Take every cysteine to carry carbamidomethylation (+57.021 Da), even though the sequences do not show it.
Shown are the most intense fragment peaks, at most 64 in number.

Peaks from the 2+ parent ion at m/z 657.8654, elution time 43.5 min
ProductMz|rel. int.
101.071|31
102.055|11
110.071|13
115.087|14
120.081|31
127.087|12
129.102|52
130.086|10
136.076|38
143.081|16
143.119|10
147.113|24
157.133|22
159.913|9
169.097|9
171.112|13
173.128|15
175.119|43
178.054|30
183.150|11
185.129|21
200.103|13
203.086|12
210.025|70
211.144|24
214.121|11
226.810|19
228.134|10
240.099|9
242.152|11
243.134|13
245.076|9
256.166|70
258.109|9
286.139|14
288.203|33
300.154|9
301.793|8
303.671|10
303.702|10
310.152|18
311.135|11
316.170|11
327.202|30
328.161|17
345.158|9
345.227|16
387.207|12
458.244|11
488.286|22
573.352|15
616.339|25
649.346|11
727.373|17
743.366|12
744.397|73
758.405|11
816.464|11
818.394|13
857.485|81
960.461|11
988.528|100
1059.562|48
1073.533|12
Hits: {"AALAMIQQAELR": 0.99}
Formula: C56H99N17O17S | Share of listed intensity explained: 55% | Backbone bonds with an ion: 9 of 11
Interpreted peaks:
y1+	175.119
y2+	288.203
y4+	488.286
y5+	616.339
y6+	744.397
y7+	857.485
y8+	988.528
y9+	1059.562
b2+	143.081
b3+	256.166
b4+	327.202
b5+	458.244
y6-NH3+	727.373
a2+	115.087
precursor-NH3++	649.346
int. AL-CO	157.133
int. AL	185.129
int. QA	200.103
int. AM	203.086
int. IQ	242.152
int. EL	243.134
int. LAM	316.170
int. QQA	328.161
int. ALAM	387.207
Imm-Q	101.071
Imm-E	102.055

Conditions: Cleaved with trypsin. Measurements were performed with Q Exactive as the instrument.